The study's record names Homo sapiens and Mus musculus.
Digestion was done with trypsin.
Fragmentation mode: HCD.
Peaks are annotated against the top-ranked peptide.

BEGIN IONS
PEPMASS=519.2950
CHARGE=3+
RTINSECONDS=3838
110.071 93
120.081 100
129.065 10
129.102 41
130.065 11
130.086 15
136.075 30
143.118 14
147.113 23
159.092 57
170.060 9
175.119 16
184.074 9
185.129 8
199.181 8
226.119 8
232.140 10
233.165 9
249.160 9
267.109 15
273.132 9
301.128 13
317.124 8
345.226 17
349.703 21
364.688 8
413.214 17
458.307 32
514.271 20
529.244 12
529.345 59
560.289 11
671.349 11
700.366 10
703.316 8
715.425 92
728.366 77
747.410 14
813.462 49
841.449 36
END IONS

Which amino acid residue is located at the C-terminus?
Arginine (R).

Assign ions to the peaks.
ion	m/z
y1+ +R	175.12
y2+ +G	232.14
y3+ +L	345.23
y4+ +L	458.31
y5+ +A	529.35
y6+ +W	715.43
b6+	671.35
b7+ +G	728.37
b7++	364.69
b8+ +I	841.45
b9++ +W	514.27
y6-NH3++	349.70
a8+	813.46
internal AL	185.13
immonium W	159.09

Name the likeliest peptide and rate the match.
{"LRSEGQGIWALLGR": "almost certain"}